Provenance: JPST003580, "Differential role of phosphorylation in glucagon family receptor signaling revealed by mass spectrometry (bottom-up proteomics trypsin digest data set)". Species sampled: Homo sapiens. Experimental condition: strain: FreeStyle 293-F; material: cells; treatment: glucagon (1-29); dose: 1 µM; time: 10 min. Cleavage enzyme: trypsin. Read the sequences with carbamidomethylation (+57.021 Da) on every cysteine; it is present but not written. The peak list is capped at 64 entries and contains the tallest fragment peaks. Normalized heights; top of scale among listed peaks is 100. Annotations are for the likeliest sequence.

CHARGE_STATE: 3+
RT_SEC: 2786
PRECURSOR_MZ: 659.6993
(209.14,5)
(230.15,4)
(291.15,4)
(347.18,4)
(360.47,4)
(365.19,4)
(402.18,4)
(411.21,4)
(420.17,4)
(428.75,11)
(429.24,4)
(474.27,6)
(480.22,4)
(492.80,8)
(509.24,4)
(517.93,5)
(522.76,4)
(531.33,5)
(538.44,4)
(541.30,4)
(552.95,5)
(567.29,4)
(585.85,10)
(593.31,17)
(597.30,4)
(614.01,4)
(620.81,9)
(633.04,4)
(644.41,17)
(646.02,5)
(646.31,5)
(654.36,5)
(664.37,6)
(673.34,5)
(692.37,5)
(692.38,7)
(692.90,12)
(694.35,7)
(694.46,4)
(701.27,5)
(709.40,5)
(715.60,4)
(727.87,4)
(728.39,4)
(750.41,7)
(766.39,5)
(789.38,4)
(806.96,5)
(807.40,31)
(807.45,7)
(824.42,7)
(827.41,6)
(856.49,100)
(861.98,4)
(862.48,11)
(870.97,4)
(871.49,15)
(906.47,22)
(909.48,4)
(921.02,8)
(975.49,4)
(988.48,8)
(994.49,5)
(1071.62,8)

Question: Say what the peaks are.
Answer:
y5: 531.33
y6: 644.41
y8: 856.49
y8++: 428.75
y9++: 492.80
y10: 1071.62
y11++: 585.85
y13++: 692.90
y14++: 750.41
y15++: 806.96
y16++: 870.97
b3: 365.19
b5: 593.31
b6: 692.37
b7: 807.40
b8: 906.47
y16-H2O++: 861.98
y16-NH3++: 862.48
b3-H2O: 347.18
b7-H2O: 789.38
b9-H2O: 975.49

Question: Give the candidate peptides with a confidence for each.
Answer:
1. HVQIDVDVSKPDLTAALR - high

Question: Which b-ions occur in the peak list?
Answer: b3, b5, b6, b7 and b8.

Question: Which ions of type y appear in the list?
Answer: y5, y6, y8, y9, y10, y11, y13, y14, y15 and y16.